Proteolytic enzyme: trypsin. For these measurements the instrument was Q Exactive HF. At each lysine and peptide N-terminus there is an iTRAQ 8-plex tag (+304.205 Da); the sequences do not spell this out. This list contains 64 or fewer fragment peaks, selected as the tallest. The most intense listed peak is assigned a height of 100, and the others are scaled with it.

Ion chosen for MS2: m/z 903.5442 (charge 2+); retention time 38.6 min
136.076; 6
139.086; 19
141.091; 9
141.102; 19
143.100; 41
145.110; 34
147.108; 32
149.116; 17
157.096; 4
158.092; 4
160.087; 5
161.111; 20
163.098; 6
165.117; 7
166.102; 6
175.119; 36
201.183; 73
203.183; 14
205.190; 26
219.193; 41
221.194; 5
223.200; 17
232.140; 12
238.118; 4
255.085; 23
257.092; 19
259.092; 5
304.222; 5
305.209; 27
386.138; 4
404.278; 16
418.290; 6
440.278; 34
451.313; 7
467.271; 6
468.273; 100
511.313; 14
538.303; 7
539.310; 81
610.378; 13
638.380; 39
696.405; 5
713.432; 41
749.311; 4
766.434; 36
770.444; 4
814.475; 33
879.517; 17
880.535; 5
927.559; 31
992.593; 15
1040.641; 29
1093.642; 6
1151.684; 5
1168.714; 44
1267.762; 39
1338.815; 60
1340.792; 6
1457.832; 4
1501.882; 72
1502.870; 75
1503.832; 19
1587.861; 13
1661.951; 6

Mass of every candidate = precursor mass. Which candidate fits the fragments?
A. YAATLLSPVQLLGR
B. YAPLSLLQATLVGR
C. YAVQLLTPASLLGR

C fits best. Totals of matched b and y ions: 6 for A, 6 for B and 16 for C.

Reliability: 0.99
Fragment assignments:
m/z 175.119: y1+
m/z 232.140: y2+
m/z 713.432: y7+
m/z 814.475: y8+
m/z 927.559: y9+
m/z 1040.641: y10+
m/z 1168.714: y11+
m/z 1267.762: y12+
m/z 1338.815: y13+
m/z 468.273: b1+
m/z 539.310: b2+
m/z 638.380: b3+
m/z 766.434: b4+
m/z 879.517: b5+
m/z 992.593: b6+
m/z 1093.642: b7+
m/z 158.092: y1-NH3+
m/z 696.405: y7-NH3+
m/z 1151.684: y11-NH3+
m/z 440.278: a1+
m/z 511.313: a2+
m/z 610.378: a3+
m/z 136.076: imm(Y)
m/z 305.209: intact tag